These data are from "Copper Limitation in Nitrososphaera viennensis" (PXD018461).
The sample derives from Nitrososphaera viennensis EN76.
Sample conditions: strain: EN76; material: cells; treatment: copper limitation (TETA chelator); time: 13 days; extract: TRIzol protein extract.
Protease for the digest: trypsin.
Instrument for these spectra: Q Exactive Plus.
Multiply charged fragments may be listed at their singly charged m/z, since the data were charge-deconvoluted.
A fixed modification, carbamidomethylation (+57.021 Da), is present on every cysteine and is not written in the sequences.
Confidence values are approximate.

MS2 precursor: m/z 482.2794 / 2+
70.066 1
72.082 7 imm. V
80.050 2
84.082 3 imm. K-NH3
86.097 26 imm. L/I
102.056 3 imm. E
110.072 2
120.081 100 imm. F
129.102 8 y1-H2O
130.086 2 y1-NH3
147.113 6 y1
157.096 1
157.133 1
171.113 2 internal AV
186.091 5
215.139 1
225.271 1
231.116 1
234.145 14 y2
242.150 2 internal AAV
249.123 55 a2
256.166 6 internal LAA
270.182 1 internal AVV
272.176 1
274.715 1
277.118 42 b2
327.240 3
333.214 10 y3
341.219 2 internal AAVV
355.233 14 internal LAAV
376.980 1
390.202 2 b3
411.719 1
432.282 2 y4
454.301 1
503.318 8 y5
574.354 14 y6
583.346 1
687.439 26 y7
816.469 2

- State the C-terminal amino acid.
  K (lysine).

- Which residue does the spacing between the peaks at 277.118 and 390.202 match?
  The residue mass of leucine or isoleucine (L/I) is 113.084, which matches the gap of 113.084.

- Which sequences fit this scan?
  - FELAAVVSK - secure, 99%

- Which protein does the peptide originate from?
  Anhydromevalonate phosphate decarboxylase (NVIE_013060, A0A060HPR1), residues 34 to 42.

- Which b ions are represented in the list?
  b2 and b3.

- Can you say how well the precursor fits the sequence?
  Error +0.6 ppm vs. calculated m/z 482.2791.

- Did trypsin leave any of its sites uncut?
  No missed cleavages.